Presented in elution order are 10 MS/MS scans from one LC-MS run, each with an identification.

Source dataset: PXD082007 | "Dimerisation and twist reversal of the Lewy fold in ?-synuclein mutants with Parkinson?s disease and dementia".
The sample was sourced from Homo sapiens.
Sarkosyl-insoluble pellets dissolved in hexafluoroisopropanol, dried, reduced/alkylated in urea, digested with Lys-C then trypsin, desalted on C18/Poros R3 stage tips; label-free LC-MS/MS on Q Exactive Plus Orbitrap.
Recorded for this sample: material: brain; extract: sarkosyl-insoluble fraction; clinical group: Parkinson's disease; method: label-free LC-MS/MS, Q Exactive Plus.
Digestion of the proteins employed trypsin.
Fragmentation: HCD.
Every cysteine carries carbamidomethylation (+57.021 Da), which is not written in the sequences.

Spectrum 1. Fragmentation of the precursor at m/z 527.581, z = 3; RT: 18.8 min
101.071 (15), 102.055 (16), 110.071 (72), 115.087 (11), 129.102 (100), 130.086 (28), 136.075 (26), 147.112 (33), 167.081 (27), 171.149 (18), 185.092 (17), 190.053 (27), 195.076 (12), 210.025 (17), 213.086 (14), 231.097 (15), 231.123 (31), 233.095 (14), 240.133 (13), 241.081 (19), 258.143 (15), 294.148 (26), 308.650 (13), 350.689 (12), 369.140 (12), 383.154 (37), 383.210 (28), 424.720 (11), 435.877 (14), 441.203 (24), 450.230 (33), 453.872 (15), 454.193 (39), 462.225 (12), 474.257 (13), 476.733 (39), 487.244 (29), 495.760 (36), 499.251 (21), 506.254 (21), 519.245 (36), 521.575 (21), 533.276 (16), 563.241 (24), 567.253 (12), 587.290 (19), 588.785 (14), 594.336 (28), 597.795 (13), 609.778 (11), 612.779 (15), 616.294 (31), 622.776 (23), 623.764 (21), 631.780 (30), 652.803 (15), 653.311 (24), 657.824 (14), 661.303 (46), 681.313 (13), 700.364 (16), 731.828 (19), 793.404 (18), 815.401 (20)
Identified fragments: {"450.230": "y4", "587.290": "y5 +H", "294.148": "y5^2+", "700.364": "y6 +I", "350.689": "y6^2+", "815.401": "y7 +D", "476.733": "y8^2+ +H", "533.276": "y9^2+ +L", "597.795": "y10^2+ +E", "609.778": "b10^2+", "588.785": "y10-H2O^2+", "653.311": "y11-NH3^2+", "241.081": "b2-H2O", "369.140": "b3-H2O", "102.055": "a1", "231.097": "a2", "521.575": "p-H2O^3+", "101.071": "imm Q", "110.071": "imm H"}
Plausible peptides:
- EEQELHDIHSTRS [99%]
Elemental formula: C64H101N21O26 | Monoisotopic mass: 1579.7227 Da | Share of listed intensity explained: 28% | Backbone bonds with an ion: 8 of 12 | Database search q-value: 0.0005

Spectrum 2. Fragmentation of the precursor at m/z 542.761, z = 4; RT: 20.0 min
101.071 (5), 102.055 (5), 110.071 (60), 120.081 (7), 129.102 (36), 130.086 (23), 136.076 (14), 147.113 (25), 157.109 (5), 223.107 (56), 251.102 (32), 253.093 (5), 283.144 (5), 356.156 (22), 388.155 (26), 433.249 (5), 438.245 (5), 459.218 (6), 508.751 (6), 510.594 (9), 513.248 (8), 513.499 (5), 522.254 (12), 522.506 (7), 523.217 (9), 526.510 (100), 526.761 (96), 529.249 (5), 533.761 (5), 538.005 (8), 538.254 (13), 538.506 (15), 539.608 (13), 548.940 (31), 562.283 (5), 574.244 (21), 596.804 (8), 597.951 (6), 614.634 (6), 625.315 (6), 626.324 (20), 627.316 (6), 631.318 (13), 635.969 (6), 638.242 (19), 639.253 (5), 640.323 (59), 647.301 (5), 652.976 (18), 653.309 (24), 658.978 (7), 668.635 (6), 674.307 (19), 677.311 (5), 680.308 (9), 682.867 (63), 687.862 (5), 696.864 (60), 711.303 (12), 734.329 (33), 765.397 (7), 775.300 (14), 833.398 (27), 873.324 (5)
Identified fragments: {"147.113": "y1 +K", "523.217": "y4 +M[+15.9949]ND", "638.242": "y5 +D", "775.300": "y6 +H", "388.155": "y6^2+", "433.249": "b3 +RYL", "438.245": "b7^2+", "596.804": "b10^2+ +EST", "640.323": "b11^2+ +S", "696.864": "b12^2+ +I", "765.397": "b13^2+ +H", "510.594": "b13^3+", "548.940": "b14^3+ +D", "597.951": "b15^3+ +M[+15.9949]", "635.969": "b16^3+ +N", "674.307": "b17^3+ +D", "129.102": "y1-H2O", "130.086": "y1-NH3", "459.218": "y4-CH4SO", "574.244": "y5-CH4SO", "711.303": "y6-CH4SO", "356.156": "y6-CH4SO^2+", "631.318": "b11-H2O^2+", "687.862": "b12-H2O^2+", "526.510": "p-CH4SO^4+", "538.005": "p-H2O^4+", "538.254": "p-NH3^4+", "101.071": "imm Q", "102.055": "imm E", "110.071": "imm H", "136.076": "imm Y", "526.761": "p-CH4SO^4+ 13C", "538.506": "p-NH3^4+ 13C"}
Plausible peptides:
- RYLSAQRESTSIHDM[+15.9949]NDK selected as M+1 [99%]
Elemental formula: C88H143N29O33S | Monoisotopic mass: 2166.0124 Da | Share of listed intensity explained: 65% | Backbone bonds with an ion: 10 of 17 | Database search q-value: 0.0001

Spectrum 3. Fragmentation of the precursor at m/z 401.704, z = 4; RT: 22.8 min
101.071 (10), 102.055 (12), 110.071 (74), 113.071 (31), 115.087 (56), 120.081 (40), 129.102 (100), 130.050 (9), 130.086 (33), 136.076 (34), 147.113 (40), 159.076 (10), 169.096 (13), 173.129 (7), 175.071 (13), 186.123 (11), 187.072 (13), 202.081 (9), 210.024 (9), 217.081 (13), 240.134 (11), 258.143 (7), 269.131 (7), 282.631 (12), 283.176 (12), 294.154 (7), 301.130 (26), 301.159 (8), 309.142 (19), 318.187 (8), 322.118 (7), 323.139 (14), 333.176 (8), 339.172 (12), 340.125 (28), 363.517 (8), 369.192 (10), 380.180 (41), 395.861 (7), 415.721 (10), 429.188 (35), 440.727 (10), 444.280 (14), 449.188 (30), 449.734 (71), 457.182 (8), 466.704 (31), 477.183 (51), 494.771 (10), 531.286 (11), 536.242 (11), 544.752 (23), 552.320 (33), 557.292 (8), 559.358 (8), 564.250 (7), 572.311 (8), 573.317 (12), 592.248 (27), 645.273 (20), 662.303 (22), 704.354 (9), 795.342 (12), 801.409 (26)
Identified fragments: {"147.113": "y1 +K", "333.176": "y3 +GE", "704.354": "y6 +DQK", "801.409": "y7 +P", "449.734": "y8^2+ +P", "301.130": "b2 +YH", "429.188": "b3 +Q", "592.248": "b4 +Y", "129.102": "y1-H2O", "130.086": "y1-NH3", "258.143": "y2-H2O", "440.727": "y8-H2O^2+", "101.071": "imm Q", "102.055": "imm E", "110.071": "imm H", "136.076": "imm Y"}
Plausible peptides:
- YHQYIPPDQKGEK selected as M+1 [99%]
Elemental formula: C73H107N19O22 | Monoisotopic mass: 1601.7838 Da | Share of listed intensity explained: 40% | Backbone bonds with an ion: 8 of 12 | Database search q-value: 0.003

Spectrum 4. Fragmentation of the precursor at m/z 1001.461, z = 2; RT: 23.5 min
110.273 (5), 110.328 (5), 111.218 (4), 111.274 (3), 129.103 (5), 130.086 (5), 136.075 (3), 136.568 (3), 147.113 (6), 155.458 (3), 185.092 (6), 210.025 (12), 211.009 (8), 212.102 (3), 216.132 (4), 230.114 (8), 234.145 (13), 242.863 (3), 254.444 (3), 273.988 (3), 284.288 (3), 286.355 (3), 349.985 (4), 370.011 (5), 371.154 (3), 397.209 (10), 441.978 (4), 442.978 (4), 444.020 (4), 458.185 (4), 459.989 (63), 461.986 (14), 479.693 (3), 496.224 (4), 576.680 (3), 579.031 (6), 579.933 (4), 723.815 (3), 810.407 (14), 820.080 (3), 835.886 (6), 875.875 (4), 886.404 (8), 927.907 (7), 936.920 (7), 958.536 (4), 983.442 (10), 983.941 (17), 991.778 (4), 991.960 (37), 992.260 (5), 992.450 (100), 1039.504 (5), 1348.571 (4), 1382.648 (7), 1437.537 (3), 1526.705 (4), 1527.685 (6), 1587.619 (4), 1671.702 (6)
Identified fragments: {"147.113": "y1 +K", "234.145": "y2 +S", "397.209": "y3 +Y", "810.407": "y6 +REQ", "1382.648": "y11", "1526.705": "y13 +GS", "835.886": "y15^2+ +GS", "886.404": "y16^2+ +T", "936.920": "y17^2+ +T", "230.114": "b2 +QT", "927.907": "b17^2+", "129.103": "y1-H2O", "130.086": "y1-NH3", "216.132": "y2-H2O", "212.102": "b2-H2O", "371.154": "b4-NH3", "458.185": "b5-NH3", "875.875": "b16-NH3^2+", "991.960": "p-H2O^2+", "992.450": "p-NH3^2+", "136.075": "imm Y"}
Plausible peptides:
- QTTGSGSSQELDREQYSK selected as M+1 [99%]
Elemental formula: C80H129N25O35 | Monoisotopic mass: 1999.9083 Da | Share of listed intensity explained: 50% | Backbone bonds with an ion: 9 of 17 | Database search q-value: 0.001

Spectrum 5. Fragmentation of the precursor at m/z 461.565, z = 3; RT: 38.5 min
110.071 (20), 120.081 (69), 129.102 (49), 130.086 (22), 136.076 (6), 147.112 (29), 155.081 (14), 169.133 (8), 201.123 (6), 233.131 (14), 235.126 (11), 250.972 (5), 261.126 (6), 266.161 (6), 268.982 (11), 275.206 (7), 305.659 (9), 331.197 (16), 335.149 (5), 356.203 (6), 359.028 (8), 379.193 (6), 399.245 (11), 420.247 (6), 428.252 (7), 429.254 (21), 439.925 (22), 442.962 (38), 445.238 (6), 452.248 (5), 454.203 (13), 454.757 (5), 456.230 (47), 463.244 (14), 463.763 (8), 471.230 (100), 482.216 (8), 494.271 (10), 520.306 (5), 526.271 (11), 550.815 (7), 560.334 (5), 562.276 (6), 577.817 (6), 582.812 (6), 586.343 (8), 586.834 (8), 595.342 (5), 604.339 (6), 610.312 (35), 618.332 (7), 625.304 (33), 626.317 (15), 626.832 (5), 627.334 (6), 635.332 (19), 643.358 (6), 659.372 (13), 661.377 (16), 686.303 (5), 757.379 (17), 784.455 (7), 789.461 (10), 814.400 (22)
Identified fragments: {"147.112": "y1 +K", "463.244": "y3 +CR", "610.312": "y4 +F", "305.659": "y4^2+", "757.379": "y5 +F", "379.193": "y5^2+", "814.400": "y6 +G", "456.230": "y7^2+ +P", "356.203": "b3 +RQA", "471.230": "b4 +D", "625.304": "b6 +PG", "129.102": "y1-H2O", "130.086": "y1-NH3", "454.203": "b4-NH3", "155.081": "int PG", "120.081": "imm F"}
Plausible peptides:
- RQADPGFFCRK selected as M+1 [99%]
Elemental formula: C60H92N20O16S | Monoisotopic mass: 1380.6721 Da | Share of listed intensity explained: 51% | Backbone bonds with an ion: 7 of 10 | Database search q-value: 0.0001

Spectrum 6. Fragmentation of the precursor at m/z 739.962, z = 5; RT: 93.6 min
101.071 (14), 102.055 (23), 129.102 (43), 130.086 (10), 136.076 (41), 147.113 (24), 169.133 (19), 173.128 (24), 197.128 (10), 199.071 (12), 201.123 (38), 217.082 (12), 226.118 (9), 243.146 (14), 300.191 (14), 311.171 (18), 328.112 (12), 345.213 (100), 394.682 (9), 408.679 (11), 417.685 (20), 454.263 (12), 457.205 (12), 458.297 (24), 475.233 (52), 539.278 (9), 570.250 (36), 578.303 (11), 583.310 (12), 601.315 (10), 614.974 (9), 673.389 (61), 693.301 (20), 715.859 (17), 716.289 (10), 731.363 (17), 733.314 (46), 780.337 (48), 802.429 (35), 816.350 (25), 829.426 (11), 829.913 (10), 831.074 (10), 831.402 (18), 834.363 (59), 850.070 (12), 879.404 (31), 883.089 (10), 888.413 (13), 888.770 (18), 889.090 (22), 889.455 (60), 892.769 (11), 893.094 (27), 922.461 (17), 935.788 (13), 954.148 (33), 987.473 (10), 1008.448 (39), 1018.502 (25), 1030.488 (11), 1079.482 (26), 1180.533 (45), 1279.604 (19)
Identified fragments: {"147.113": "y1 +K", "345.213": "y3 +PT", "458.297": "y4 +L", "673.389": "y6 +SQ", "802.429": "y7 +E", "889.455": "y8 +S", "1018.502": "y9 +E", "715.859": "y13^2+", "888.770": "y25^3+", "954.148": "y27^3+ +PV", "243.146": "b2 +KN", "570.250": "b5 +PDD", "733.314": "b6 +Y", "834.363": "b7 +T", "417.685": "b7^2+", "1030.488": "b9 +PV", "831.074": "b23^3+", "850.070": "b24^3+ +G", "892.769": "b25^3+ +Q", "935.788": "b26^3+ +E", "129.102": "y1-H2O", "130.086": "y1-NH3", "226.118": "b2-NH3", "716.289": "b6-NH3", "816.350": "b7-H2O", "408.679": "b7-H2O^2+", "457.205": "b8-H2O^2+", "169.133": "int PV-CO", "197.128": "int PV", "199.071": "int ES-H2O", "217.082": "int ES", "311.171": "int PVN", "328.112": "int PDD", "539.278": "int PVNID", "101.071": "imm Q", "102.055": "imm E", "136.076": "imm Y", "831.402": "b23^3+ 13C"}
Plausible peptides:
- KNPDDYTPVNIDGAHAQRVGDVQGQESESQLPTK selected as M+2 [85%]
Elemental formula: C155H245N47O58 | Monoisotopic mass: 3692.7667 Da | Share of listed intensity explained: 63% | Backbone bonds with an ion: 15 of 33 | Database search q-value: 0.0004

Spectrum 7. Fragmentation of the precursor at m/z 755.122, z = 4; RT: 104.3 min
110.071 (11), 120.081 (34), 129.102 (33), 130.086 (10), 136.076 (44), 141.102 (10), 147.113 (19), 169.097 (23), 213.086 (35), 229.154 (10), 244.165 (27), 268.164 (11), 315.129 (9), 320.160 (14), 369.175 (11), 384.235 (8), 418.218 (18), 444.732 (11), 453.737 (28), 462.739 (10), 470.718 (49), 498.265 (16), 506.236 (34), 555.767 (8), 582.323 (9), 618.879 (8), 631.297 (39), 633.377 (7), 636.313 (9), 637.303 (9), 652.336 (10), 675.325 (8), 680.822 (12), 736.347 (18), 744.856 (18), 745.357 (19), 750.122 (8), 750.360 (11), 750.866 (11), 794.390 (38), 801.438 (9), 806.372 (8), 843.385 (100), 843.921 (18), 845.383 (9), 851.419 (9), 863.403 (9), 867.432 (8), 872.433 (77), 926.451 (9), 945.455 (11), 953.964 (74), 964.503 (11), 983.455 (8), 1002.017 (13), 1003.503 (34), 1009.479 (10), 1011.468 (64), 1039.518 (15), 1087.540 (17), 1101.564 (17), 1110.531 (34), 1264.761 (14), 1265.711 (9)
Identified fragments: {"147.113": "y1 +K", "794.390": "y6", "851.419": "y7 +G", "964.503": "y8 +I", "1101.564": "y9 +H", "680.822": "y12^2+ +SGD", "744.856": "y13^2+ +Q", "843.921": "y15^2+ +VV", "953.964": "y17^2+ +YG", "636.313": "y17^3+", "1003.503": "y18^2+ +V", "1087.540": "y20^2+ +PA", "384.235": "b3 +RVQ", "631.297": "b5 +SC", "843.385": "b7 +PD", "470.718": "b8^2+ +P", "1011.468": "b9 +A", "506.236": "b9^2+", "1110.531": "b10 +V", "555.767": "b10^2+", "637.303": "b11^2+ +Y", "872.433": "b16^2+", "129.102": "y1-H2O", "130.086": "y1-NH3", "229.154": "y2-NH3", "736.347": "y13-NH3^2+", "945.455": "y17-NH3^2+", "120.081": "b2-NH3^2+", "750.360": "p-H2O^4+", "141.102": "int PA-CO", "169.097": "int PA", "213.086": "int PD", "268.164": "int PAV", "320.160": "int VYG", "110.071": "imm H", "136.076": "imm Y", "745.357": "y13^2+ 13C"}
Plausible peptides:
- RVQSCPDPAVYGVVQSGDHIGRTCMVK selected as M+1 [99%]
Elemental formula: C126H206N40O40S3 | Monoisotopic mass: 3015.4477 Da | Share of listed intensity explained: 76% | Backbone bonds with an ion: 16 of 26 | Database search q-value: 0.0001

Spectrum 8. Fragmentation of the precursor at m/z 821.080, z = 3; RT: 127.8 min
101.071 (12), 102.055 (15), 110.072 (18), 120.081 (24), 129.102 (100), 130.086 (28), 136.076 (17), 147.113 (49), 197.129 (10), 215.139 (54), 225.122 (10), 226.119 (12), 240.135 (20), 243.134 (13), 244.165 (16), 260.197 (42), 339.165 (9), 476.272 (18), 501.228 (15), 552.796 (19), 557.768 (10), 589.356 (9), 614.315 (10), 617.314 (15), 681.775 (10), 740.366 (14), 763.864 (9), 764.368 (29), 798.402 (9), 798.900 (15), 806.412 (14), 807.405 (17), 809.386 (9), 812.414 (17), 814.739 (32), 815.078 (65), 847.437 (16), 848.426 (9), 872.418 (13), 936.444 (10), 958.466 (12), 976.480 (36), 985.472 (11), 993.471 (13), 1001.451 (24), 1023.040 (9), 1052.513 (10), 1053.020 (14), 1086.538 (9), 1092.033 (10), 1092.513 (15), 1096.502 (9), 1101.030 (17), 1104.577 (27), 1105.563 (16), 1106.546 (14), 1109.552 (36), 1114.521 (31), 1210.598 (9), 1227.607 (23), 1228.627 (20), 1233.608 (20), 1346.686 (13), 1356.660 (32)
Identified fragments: {"147.113": "y1 +K", "260.197": "y2 +L", "476.272": "y4 +SE", "589.356": "y5 +I", "847.437": "y7 +EE", "976.480": "y8 +E", "1104.577": "y9 +K", "552.796": "y9^2+", "1233.608": "y10 +E", "617.314": "y10^2+", "1346.686": "y11 +L", "1052.513": "y17^2+", "1109.552": "y18^2+ +N", "243.134": "b2 +EL", "1001.451": "b8", "501.228": "b8^2+", "1114.521": "b9 +L", "557.768": "b9^2+", "1227.607": "b10 +L", "614.315": "b10^2+", "1356.660": "b11 +E", "807.405": "b13^2+ +KE", "936.444": "b15^2+ +EE", "1101.030": "b18^2+ +ISE", "129.102": "y1-H2O", "130.086": "y1-NH3", "958.466": "y8-H2O", "225.122": "b2-H2O", "339.165": "b3-H2O", "1096.502": "b9-H2O", "1210.598": "b10-NH3", "798.402": "b13-H2O^2+", "798.900": "b13-NH3^2+", "1092.033": "b18-H2O^2+", "1092.513": "b18-NH3^2+", "102.055": "a1", "215.139": "a2", "1086.538": "a9", "814.739": "p-H2O^3+", "815.078": "p-NH3^3+", "101.071": "imm Q", "1053.020": "y17^2+ 13C"}
Plausible peptides:
- ELNACREQLLEKEEEISELK selected as M+1 [99%]
Elemental formula: C103H174N28O39S | Monoisotopic mass: 2459.2214 Da | Share of listed intensity explained: 74% | Backbone bonds with an ion: 12 of 19 | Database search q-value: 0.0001

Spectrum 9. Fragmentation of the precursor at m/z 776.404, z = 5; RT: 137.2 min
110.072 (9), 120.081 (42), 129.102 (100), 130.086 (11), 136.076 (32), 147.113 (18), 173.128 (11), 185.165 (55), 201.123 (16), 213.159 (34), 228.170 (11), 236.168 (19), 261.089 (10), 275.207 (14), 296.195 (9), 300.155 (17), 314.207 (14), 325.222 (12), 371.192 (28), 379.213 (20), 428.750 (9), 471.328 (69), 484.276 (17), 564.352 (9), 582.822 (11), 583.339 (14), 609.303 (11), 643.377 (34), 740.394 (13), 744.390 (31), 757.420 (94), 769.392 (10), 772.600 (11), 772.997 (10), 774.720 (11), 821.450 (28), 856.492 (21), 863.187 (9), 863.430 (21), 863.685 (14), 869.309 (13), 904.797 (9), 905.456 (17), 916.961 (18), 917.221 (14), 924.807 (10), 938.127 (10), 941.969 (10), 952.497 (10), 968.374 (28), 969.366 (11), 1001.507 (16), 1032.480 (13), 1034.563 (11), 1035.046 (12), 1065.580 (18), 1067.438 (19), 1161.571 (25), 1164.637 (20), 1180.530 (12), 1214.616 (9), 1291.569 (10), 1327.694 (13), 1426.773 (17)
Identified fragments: {"147.113": "y1 +K", "275.207": "y2 +K", "471.328": "y4 +PV", "236.168": "y4^2+", "643.377": "y6 +GD", "757.420": "y7 +N", "379.213": "y7^2+", "856.492": "y8 +V", "428.750": "y8^2+", "1161.571": "y21^2+", "774.720": "y21^3+", "904.797": "y24^3+ +YVK", "213.159": "b2 +IV", "314.207": "b3 +T", "564.352": "b5 +IH", "821.450": "b7 +QE", "1065.580": "b9 +PF", "1164.637": "b10 +V", "582.822": "b10^2+", "1327.694": "b11 +Y", "1426.773": "b12 +V", "1034.563": "b18^2+", "924.807": "b24^3+", "129.102": "y1-H2O", "130.086": "y1-NH3", "740.394": "y7-NH3", "296.195": "b3-H2O", "185.165": "a2", "772.600": "p-NH3^5+", "173.128": "int VT-CO", "201.123": "int VT", "228.170": "int VK", "325.222": "int VKP", "110.072": "imm H", "120.081": "imm F", "136.076": "imm Y"}
Plausible peptides:
- IVTIHQEPFVYVKPTLSDGTCKEEFTVNGDPVKK selected as M+2 [99%]
Elemental formula: C175H275N43O54S | Monoisotopic mass: 3874.9815 Da | Share of listed intensity explained: 68% | Backbone bonds with an ion: 17 of 33 | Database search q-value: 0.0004

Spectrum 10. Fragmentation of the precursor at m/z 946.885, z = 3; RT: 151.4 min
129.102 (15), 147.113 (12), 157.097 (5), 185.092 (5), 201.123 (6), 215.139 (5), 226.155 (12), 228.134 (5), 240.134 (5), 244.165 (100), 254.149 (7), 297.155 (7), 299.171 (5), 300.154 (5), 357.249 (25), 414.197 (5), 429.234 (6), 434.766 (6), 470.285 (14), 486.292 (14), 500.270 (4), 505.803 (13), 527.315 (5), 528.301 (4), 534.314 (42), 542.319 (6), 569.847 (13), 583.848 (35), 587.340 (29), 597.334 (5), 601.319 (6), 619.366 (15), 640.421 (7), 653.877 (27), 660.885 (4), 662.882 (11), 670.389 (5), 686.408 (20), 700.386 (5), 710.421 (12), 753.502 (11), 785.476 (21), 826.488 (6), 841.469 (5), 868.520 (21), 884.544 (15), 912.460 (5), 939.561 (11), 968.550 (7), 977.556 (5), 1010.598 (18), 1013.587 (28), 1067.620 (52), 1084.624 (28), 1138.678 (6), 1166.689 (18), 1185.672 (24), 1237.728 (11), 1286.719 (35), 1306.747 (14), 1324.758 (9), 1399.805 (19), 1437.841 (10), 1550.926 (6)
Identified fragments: {"147.113": "y1 +K", "244.165": "y2 +P", "357.249": "y3 +I", "486.292": "y4 +E", "587.340": "y5 +T", "686.408": "y6 +V", "785.476": "y7 +V", "884.544": "y8 +V", "1013.587": "y9 +E", "1084.624": "y10 +A", "1185.672": "y11 +T", "1286.719": "y12 +T", "1399.805": "y13 +L", "753.502": "b7", "868.520": "b8 +D", "434.766": "b8^2+", "939.561": "b9 +A", "470.285": "b9^2+", "1010.598": "b10 +A", "505.803": "b10^2+", "1067.620": "b11 +G", "534.314": "b11^2+", "1166.689": "b12 +V", "583.848": "b12^2+", "1237.728": "b13 +A", "619.366": "b13^2+", "1324.758": "b14 +S", "662.882": "b14^2+", "1437.841": "b15 +L", "1550.926": "b16 +L", "826.488": "b17^2+ +T", "129.102": "y1-H2O", "226.155": "y2-H2O", "1306.747": "b14-H2O", "653.877": "b14-H2O^2+", "710.421": "b15-H2O^2+", "157.097": "int GV", "201.123": "int SL", "215.139": "int LT", "228.134": "int AGV", "299.171": "int AAGV", "300.154": "int LDA", "429.234": "int VVTE"}
Plausible peptides:
- VVRTALLDAAGVASLLTTAEVVVTEIPK selected as M+2 [99%]
Elemental formula: C127H222N32O40 | Monoisotopic mass: 2835.6321 Da | Share of listed intensity explained: 87% | Backbone bonds with an ion: 21 of 27 | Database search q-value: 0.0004